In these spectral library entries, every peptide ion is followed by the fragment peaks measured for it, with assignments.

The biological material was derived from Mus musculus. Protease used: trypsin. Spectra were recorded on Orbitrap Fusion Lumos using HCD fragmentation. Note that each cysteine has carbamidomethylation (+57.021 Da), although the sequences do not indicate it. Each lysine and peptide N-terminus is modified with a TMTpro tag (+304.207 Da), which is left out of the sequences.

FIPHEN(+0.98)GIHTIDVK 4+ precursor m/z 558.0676
110.071 0.535 [imm H]
120.081 0.087 [imm F]
158.964 0.076
166.061 0.043
175.119 0.049
178.053 0.046
178.254 0.107
178.264 0.322
187.144 0.104 [int(TI-CO)]
201.123 0.046 [int(ID-CO)]
207.123 0.064 [int(PH-CO)]
210.025 0.050
215.139 0.048 [int(TI)]
216.098 0.038
226.119 0.105
229.119 0.110 [int(ID)]
230.170 0.107
231.098 0.042
232.177 0.055
234.109 0.042
235.119 0.116 [int(PH)]
239.113 0.038 [int(HT)]
248.172 0.079
304.162 0.160
305.215 0.184 [whole tag]
312.156 0.050 [int(TID-H2O)]
323.225 0.082
330.166 0.076 [int(TID)]
331.162 0.147
364.161 0.042 [int(PHE)]
386.245 0.063
388.289 0.134
400.243 0.176 [b4^2]
402.014 0.053
424.288 0.048 [a1]
441.578 0.097
450.319 0.046
450.767 0.049
450.910 0.155 [b9^3]
451.282 0.048
451.320 0.594 [y1]
452.284 0.534 [b1]
464.766 0.148 [b5^2]
469.258 0.119
469.918 0.072
473.766 0.101
475.260 0.047
478.588 0.271
484.594 0.085 [b10^3]
499.801 0.038 [y6-H2O^2]
507.288 0.043
508.806 0.056 [y6^2]
517.276 0.039
522.279 0.138 [b6^2]
536.790 0.048
537.372 0.059 [a2]
548.337 0.050
550.388 0.379 [y2]
550.789 0.436 [b7^2]
553.567 0.051 [p-H2O^4]
554.625 0.105
560.630 0.167 [b12^3]
564.365 0.070
565.317 0.047
565.368 1.000 [b2]
581.325 0.095
593.335 0.242 [y13^3]
606.832 0.040
607.331 0.408 [b8^2]
635.281 0.038
642.369 0.043 [y9-H2O^2]
651.375 0.039 [y9^2]
652.862 0.041
657.411 0.067
661.862 0.111
662.422 0.048 [b3]
664.411 0.042
665.416 0.580 [y3]
665.478 0.041
670.907 0.102
671.407 0.169
675.861 0.087 [b9^2]
680.394 0.104
697.884 0.044
704.369 0.043
706.889 0.087 [y10-H2O^2]
715.897 0.050 [y10^2]
717.381 0.112 [b10-H2O^2]
754.464 0.085
760.404 0.059
778.501 0.191 [y4]
784.423 0.050 [y11^2]
831.436 0.048 [b12-H2O^2]
832.948 0.049 [y12^2]
840.441 0.065 [b12^2]
863.389 0.047
879.547 0.082 [y5]
908.503 0.047
1016.617 0.038 [y6]
1213.654 0.047 [b8]
Estimated probability: 99%

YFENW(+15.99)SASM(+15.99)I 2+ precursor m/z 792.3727
102.055 0.064 [imm E]
103.232 0.035
105.322 0.037
105.655 0.043
107.973 0.033
108.954 0.041
110.071 0.122
113.070 0.046
120.081 0.213 [imm F]
136.039 0.051
136.076 0.063 [imm Y]
143.081 0.065
151.096 0.044
151.724 0.049
152.855 0.060
153.066 0.106
154.050 0.188
158.964 0.057
159.076 0.088
160.364 0.046
173.149 0.051
175.072 0.061
175.087 0.278
175.119 0.248
178.261 0.897
185.164 0.063
185.879 0.059
187.107 0.069
195.339 0.051
200.038 0.112
209.066 0.062
210.736 0.064
213.160 0.078
215.139 0.352 [y2-CH4SO]
217.064 0.073
218.048 0.095
230.171 0.358
233.132 0.135
235.075 0.504
244.093 0.066
244.107 0.067
248.193 0.058
272.103 0.155
279.137 0.277 [y2]
284.053 0.054
284.161 0.137
288.102 0.068
297.733 0.059
302.172 0.147 [y3-CH4SO]
305.214 0.352 [whole tag]
323.226 0.097
325.339 0.074
343.141 0.083
348.257 0.090
366.170 0.162 [y3]
372.699 0.085
388.288 0.125
388.335 0.072
390.069 0.065
411.130 0.116
420.243 0.072
440.283 0.250 [a1]
451.321 0.343
453.335 0.063
464.230 0.127
468.278 1.000 [b1]
533.751 0.080
539.186 0.129
551.761 0.107
556.753 0.119
587.353 0.109 [a2]
615.346 0.795 [b2]
644.304 0.144
685.424 0.095
686.253 0.117
708.303 0.162 [y6-H2O]
716.396 0.183 [a3]
744.389 0.900 [b3]
761.416 0.084
768.428 0.084
774.399 0.125
807.806 0.067
830.440 0.158 [a4]
858.432 0.989 [b4]
1002.608 0.074
1060.509 0.303 [b5]
1129.526 0.114 [b6-H2O]
1147.541 0.087 [b6]
1218.575 0.122 [b7]
Estimated probability: 90%